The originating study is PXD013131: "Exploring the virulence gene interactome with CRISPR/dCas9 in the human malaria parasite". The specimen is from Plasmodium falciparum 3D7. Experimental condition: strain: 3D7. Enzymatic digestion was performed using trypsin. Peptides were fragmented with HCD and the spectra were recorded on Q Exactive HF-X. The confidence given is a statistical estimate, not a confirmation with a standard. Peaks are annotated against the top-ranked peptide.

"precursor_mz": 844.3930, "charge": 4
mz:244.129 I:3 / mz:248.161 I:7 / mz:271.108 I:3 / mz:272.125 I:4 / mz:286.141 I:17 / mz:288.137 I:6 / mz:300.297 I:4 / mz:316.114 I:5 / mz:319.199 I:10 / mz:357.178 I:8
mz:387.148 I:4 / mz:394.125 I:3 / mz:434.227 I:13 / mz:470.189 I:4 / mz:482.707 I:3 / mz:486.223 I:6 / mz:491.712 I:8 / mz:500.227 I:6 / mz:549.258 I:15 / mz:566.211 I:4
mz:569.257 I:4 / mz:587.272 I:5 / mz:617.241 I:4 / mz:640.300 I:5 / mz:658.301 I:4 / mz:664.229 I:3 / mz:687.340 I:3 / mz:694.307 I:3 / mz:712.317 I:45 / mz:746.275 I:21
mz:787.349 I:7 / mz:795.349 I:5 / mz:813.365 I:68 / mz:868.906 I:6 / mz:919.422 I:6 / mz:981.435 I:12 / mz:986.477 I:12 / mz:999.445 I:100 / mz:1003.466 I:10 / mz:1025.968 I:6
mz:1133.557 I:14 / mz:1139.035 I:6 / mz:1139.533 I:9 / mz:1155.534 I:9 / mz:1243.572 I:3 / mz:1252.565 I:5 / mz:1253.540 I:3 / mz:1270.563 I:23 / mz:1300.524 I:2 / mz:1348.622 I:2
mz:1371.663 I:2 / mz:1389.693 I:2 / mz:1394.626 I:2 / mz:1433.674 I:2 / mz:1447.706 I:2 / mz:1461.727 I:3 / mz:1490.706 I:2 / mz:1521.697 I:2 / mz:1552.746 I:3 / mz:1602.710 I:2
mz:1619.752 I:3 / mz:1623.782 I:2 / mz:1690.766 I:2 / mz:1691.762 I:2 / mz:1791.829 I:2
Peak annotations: 248.161 is y2 +TK, 319.199 is y3 +A, 434.227 is y4 +D, 549.258 is y5 +D, 712.317 is y6 +Y, 813.365 is y7 +T, 999.445 is y8 +W, 500.227 is y8^2, 1155.534 is y10 +GV, 1270.563 is y11 +D, 1394.626 is y25^2, 1602.710 is y29^2, 286.141 is b3 +AVD, 357.178 is b4 +A, 486.223 is b5 +E, 587.272 is b6 +T, 658.301 is b7 +A, 787.349 is b8 +E, 986.477 is b10 +KA, 1133.557 is b11 +F, 1389.693 is b13 +KQ, 1552.746 is b14 +Y, 1623.782 is b15 +A, 1003.466 is b19^2, 1139.035 is b22^2 +VDG, 694.307 is y6-H2O, 795.349 is y7-H2O, 981.435 is y8-H2O, 491.712 is y8-NH3^2, 1252.565 is y11-H2O, 1253.540 is y11-NH3, 569.257 is b6-H2O, 640.300 is b7-H2O, 272.125 is internal GVD, 288.137 is internal WT, 316.114 is internal DAE, 394.125 is internal YDD, 1139.533 is b22^2 isotope
Shortlist: {"AVDAETAEKAFKQYAND[Dehydrated]NGVDGVWTYDDATK": "80%", "anything else": "20%"}
Precursor neutral mass: 3373.543 Da